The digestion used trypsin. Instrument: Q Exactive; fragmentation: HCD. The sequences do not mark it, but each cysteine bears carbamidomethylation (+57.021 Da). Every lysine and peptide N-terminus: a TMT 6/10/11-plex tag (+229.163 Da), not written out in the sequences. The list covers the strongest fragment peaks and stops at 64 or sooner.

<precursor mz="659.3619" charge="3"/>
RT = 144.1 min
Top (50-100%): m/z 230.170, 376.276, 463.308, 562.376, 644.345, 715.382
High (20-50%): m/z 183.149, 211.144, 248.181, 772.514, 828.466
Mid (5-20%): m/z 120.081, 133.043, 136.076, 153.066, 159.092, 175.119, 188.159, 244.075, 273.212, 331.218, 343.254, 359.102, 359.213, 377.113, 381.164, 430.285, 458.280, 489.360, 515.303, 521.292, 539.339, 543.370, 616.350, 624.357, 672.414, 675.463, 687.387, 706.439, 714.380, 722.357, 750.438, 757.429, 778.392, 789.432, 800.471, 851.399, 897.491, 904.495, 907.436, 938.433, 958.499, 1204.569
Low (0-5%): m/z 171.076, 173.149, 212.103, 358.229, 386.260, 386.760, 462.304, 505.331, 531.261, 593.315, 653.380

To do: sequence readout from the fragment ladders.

With m/z 659.3619 and charge 3+, the precursor has a neutral mass of 1975.064 Da.

Here is the y series, read from the C-terminus and starting from water plus a proton (19.018):
y1 376.276: +357.258 = K(+229.16)
y2 463.308: +87.032 = S
y3 562.376: +99.068 = V
y4 675.463: +113.087 = L/I
y5 772.514: +97.051 = P
Interval from the last y ion to the full peptide (MH+): 1203.56 = an open gap

Stepping through the b ions from the N-terminus, beginning from a proton (1.007):
b1 359.213: +358.206 = E with the terminal +229.16
b2 458.280: +99.067 = V
b3 515.303: +57.023 = G
b4 644.345: +129.042 = E
b5 715.382: +71.037 = A
b6 828.466: +113.084 = L/I
b 1204.569: +376.103 = an open gap

Combined: EVGEAL(376.103 Da)PLVSK. These steps give only the mass of each gap. Any L could be I.

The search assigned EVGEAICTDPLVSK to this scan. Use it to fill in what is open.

376.103: C(+57.02)TD, 376.105 by calculation
Calculated mass 1975.070 Da; observed 1975.064 Da.

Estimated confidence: 99%
Fragment ions: 133.04 = C(cam) immonium | 183.15 = int. PL-CO | 211.14 = int. PL | 230.17 = whole tag | 331.22 = a1 | 359.10 = int. CTD-H2O | 359.21 = b1 | 376.28 = y1 | 377.11 = int. CTD | 386.76 = y5^2 | 430.29 = a2 | 458.28 = b2 | 463.31 = y2 | 515.30 = b3 | 562.38 = y3 | 616.35 = a4 | 644.35 = b4 | 675.46 = y4 | 687.39 = a5 | 715.38 = b5 | 772.51 = y5 | 800.47 = a6 | 828.47 = b6 | 1204.57 = b9